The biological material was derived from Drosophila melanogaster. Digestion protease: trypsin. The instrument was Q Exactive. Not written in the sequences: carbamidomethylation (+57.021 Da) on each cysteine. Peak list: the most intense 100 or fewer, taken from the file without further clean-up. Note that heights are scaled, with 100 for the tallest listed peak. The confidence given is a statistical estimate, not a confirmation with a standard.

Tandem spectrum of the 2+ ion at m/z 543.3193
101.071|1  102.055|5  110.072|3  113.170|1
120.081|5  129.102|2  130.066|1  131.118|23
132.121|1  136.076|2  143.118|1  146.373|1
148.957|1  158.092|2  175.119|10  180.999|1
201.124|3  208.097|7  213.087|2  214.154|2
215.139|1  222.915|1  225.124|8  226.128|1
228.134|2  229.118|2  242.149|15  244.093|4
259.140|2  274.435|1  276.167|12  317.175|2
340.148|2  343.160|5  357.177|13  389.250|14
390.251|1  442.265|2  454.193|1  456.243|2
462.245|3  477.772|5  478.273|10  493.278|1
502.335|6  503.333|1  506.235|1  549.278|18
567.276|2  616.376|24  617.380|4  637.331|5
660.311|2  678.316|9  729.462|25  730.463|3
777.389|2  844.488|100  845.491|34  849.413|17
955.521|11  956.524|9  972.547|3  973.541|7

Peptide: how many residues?
9 residues.

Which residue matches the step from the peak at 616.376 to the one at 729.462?
The two peaks differ by 113.086; this matches leucine or isoleucine (L/I), residue mass 113.084.

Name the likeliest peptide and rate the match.
LQDINILTR
Reliability: 99%

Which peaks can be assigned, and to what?
175.119	y1
276.167	y2
389.250	y3
502.335	y4
616.376	y5
729.462	y6
844.488	y7
972.547	y8
242.149	b2
357.177	b3
158.092	y1-NH3
259.140	y2-NH3
955.521	y8-NH3
477.772	y8-H2O 2+
225.124	b2-NH3
340.148	b3-NH3
567.276	b5-NH3
214.154	a2
201.124	internal-DI-CO
215.139	internal-LT
228.134	internal-IN
229.118	internal-DI
244.093	internal-QD
343.160	internal-DIN
442.265	internal-NILT
456.243	internal-DINI
101.071	immonium Q
226.128	b2-NH3 isotope
390.251	y3 isotope
503.333	y4 isotope
617.380	y5 isotope
730.463	y6 isotope
845.491	y7 isotope
956.524	y8-NH3 isotope
Likely interfering peptide: LELHGSPDVESWTR/3 at m/z 542.60, with y3 462.245, b4 493.278, y4 549.278, b6 637.331, y5 678.316, y6 777.389, b8 849.413